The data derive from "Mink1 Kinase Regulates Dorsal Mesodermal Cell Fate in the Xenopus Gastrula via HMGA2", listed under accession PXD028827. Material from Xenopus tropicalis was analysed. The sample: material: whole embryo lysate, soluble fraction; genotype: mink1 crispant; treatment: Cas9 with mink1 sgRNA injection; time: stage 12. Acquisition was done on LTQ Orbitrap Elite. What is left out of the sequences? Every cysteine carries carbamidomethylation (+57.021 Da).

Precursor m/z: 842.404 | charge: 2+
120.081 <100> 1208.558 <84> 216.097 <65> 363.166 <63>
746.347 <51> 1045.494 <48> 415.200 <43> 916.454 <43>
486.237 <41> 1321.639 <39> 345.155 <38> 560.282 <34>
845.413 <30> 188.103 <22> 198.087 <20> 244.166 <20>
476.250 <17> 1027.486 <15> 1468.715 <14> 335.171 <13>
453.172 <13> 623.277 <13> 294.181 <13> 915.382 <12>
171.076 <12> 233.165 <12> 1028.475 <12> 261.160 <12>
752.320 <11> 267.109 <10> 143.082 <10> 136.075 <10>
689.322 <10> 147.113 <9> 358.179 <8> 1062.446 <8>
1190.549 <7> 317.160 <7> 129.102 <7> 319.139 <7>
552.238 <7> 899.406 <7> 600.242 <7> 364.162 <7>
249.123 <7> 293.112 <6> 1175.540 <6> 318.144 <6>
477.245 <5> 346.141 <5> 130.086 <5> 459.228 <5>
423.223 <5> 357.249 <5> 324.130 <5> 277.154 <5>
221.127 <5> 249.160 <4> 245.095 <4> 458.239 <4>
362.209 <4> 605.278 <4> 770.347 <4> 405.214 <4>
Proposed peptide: NTFLYQ[Deamidated]AVGEHEFK
Assignment confidence: firm
PTMs: deamidation on Q6
Molecular formula: C78H110N18O24
Share of listed intensity explained: 77%
Peak annotations:
| m/z | ion |
|---|---|
| 147.113 | y(1) |
| 294.181 | y(2) |
| 423.223 | y(3) |
| 560.282 | y(4) |
| 689.322 | y(5) |
| 746.347 | y(6) |
| 845.413 | y(7) |
| 916.454 | y(8) |
| 1045.494 | y(9) |
| 1208.558 | y(10) |
| 1321.639 | y(11) |
| 1468.715 | y(12) |
| 216.097 | b(2) |
| 363.166 | b(3) |
| 476.250 | b(4) |
| 129.102 | y(1)-H2O |
| 130.086 | y(1)-NH3 |
| 277.154 | y(2)-NH3 |
| 405.214 | y(3)-H2O |
| 1027.486 | y(9)-H2O |
| 1028.475 | y(9)-NH3 |
| 1190.549 | y(10)-H2O |
| 198.087 | b(2)-H2O |
| 345.155 | b(3)-H2O |
| 346.141 | b(3)-NH3 |
| 458.239 | b(4)-H2O |
| 459.228 | b(4)-NH3 |
| 188.103 | a(2) |
| 335.171 | a(3) |
| 221.127 | int TF-CO |
| 233.165 | int FL-CO |
| 249.123 | int TF |
| 261.160 | int FL |
| 267.109 | int EH |
| 293.112 | int YQ[Deamidated] |
| 324.130 | int GEH |
| 362.209 | int TFL |
| 453.172 | int GEHE |
| 120.081 | F immonium |
| 136.075 | Y immonium |
| 477.245 | b(4) 13C |